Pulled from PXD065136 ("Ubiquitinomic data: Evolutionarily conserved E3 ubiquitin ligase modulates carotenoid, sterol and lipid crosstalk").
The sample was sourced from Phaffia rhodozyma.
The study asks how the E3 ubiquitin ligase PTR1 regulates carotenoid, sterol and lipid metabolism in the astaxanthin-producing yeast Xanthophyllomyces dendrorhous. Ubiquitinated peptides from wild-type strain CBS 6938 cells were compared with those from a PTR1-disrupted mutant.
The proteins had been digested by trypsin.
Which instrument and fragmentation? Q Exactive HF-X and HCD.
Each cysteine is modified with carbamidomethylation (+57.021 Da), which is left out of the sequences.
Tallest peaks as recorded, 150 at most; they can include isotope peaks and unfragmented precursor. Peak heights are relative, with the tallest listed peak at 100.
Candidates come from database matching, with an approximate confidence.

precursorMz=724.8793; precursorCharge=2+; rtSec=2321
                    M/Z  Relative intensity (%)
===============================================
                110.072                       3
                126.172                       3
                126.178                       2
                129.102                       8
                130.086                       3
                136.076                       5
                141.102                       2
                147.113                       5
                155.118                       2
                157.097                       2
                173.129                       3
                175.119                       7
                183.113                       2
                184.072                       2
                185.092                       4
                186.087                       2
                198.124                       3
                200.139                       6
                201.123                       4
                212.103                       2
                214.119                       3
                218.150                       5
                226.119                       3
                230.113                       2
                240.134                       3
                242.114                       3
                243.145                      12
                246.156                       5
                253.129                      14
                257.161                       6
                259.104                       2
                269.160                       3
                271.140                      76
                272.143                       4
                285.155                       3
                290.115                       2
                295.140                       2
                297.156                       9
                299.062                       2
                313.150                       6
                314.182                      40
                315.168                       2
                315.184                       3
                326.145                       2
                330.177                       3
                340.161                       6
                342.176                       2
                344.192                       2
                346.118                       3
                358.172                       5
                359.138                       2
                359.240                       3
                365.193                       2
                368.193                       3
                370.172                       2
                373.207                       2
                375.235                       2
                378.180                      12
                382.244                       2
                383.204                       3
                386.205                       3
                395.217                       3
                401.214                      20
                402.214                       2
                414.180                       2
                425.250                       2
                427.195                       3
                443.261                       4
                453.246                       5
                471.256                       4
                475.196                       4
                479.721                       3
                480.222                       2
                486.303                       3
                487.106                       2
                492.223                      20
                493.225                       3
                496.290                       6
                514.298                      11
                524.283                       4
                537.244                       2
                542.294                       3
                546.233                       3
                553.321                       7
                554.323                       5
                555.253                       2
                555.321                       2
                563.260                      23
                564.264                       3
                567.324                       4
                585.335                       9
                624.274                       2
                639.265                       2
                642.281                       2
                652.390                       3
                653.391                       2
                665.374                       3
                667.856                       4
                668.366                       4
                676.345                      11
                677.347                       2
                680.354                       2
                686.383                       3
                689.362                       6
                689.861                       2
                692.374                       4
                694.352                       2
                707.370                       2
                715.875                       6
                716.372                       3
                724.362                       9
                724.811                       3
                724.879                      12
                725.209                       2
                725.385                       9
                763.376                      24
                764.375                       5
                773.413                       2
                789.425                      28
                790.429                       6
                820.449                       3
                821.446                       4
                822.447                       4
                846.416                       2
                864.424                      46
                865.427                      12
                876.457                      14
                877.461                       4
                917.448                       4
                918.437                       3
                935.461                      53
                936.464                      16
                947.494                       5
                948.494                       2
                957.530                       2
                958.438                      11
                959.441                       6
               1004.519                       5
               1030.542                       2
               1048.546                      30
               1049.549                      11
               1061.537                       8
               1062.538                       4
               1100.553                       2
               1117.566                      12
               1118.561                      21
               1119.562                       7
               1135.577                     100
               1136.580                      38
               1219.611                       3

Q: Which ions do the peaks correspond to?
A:
y1 147.113
y2 218.150
y3 378.180
y4 492.223
y5 563.260
y6 676.345
y7 763.376
y8 864.424
y9 935.461
y10 1048.546
y11 1135.577
y12(2+) 689.362
b2 314.182
b3 401.214
b4 514.298
b5 585.335
b6 686.383
b7 773.413
b9 957.530
y1-H2O 129.102
y1-NH3 130.086
y2-H2O 200.139
y2-NH3 201.123
y4-NH3 475.196
y5-NH3 546.233
y8-H2O 846.416
y9-H2O 917.448
y9-NH3 918.437
y10-H2O 1030.542
y11-H2O 1117.566
y11-NH3 1118.561
y12-H2O(2+) 680.354
b2-NH3 297.156
b3-H2O 383.204
b4-H2O 496.290
b5-H2O 567.324
b6-H2O 668.366
a4 486.303
p-H2O(2+) 715.875
p(2+) 724.879
AN internal 186.087
K(+114.04)S internal 330.177
ANC internal 346.118
SLAT internal 373.207
SLAN internal 386.205
K(+114.04)SL-H2O internal 425.250
K(+114.04)SL internal 443.261
b2 13C 315.184
b3 13C 402.214
y4 13C 493.225
y5 13C 564.264
y6 13C 677.347
y12(2+) 13C 689.861
p-H2O(2+) 13C 716.372
p(2+) 13C 725.385
y7 13C 764.375
y8 13C 865.427
y9 13C 936.464
y10 13C 1049.549
y11-NH3 13C 1119.562
y11 13C 1136.580

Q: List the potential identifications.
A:
* AK(+114.04)SLATSLANCAK	0.99